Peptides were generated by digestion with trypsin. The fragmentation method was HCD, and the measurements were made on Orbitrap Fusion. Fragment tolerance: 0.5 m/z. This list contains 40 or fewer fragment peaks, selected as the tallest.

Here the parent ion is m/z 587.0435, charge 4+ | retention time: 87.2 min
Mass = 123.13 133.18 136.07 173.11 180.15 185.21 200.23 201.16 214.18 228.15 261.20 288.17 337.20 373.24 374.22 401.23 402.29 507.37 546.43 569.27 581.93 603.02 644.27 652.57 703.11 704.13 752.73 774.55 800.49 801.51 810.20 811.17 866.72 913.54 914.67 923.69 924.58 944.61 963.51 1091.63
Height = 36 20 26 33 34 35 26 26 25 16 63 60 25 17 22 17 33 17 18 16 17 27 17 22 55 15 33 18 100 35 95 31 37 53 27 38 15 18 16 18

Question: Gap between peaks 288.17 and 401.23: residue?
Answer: Subtraction gives 113.06, which matches the residue mass of leucine or isoleucine (L/I) (113.08).

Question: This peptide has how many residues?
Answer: It has 22 residues.

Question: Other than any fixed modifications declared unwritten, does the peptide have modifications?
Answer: None to report.

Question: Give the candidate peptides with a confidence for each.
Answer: DGDIVNIDVTVIKDGFHGDTSK - very high, 99%

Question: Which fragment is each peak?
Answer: b2 (173.11), b3 (288.17), a4 (373.24), b4 (401.23), y11³⁺ (402.29), y5 (507.37), y10²⁺ (546.43), y11²⁺ (603.02), y6 (644.27), y12²⁺ (652.57), y13²⁺ (703.11), y14²⁺ (752.73), y15²⁺ (810.20), y16²⁺ (866.72), y17²⁺ (923.69), y9 (963.51), y10 (1091.63)

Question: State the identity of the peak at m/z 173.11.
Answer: It is b2 at m/z 173.11: the first 2 residues (DG), charge 1+.

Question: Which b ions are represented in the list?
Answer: b2, b3 and b4.

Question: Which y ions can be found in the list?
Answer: y5, y6, y9, y10, y11, y12, y13, y14, y15, y16 and y17.

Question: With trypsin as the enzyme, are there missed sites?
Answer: 1, namely after K13.